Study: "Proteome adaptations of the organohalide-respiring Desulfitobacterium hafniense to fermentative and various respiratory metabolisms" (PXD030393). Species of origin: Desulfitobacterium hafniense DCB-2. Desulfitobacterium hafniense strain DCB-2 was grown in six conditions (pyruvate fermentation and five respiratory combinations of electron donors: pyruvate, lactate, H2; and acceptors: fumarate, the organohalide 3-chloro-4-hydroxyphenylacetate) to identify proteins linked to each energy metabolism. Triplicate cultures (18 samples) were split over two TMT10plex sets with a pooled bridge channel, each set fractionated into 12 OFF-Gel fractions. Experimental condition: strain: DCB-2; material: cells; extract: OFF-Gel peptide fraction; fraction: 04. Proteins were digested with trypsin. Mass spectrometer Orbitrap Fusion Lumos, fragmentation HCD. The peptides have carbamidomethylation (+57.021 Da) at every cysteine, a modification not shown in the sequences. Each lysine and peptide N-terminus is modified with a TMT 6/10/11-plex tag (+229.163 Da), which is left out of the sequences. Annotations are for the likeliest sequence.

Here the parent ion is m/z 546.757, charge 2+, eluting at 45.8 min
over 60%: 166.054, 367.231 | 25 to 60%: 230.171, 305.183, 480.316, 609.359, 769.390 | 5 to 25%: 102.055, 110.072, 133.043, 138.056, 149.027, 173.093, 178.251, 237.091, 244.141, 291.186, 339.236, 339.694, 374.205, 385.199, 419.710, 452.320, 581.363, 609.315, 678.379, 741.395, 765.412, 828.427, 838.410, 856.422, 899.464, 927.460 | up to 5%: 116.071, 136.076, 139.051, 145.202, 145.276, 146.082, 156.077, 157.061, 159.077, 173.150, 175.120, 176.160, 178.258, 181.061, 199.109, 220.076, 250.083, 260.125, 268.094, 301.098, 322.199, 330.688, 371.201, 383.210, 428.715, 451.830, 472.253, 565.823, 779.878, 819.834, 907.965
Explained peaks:
  102.06 imm(E)
  110.07 imm(H)
  133.04 imm(C(cam))
  166.05 y1
  173.09 y2-64
  230.17 intact tag
  237.09 y2
  260.13 y3-64
  339.24 a1
  367.23 b1
  385.20 b4^2+
  419.71 b5-18^2+
  428.72 b5^2+
  741.40 a4
  769.39 b4
  828.43 a5
  838.41 b5-18
  856.42 b5
  899.46 a6
  927.46 b6
Call: HCIESAM(ox) (90%)
Monoisotopic mass: 1091.4943 Da
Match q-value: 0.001
Neutral mass: 1091.499 Da
Order taken from the database: C2-E4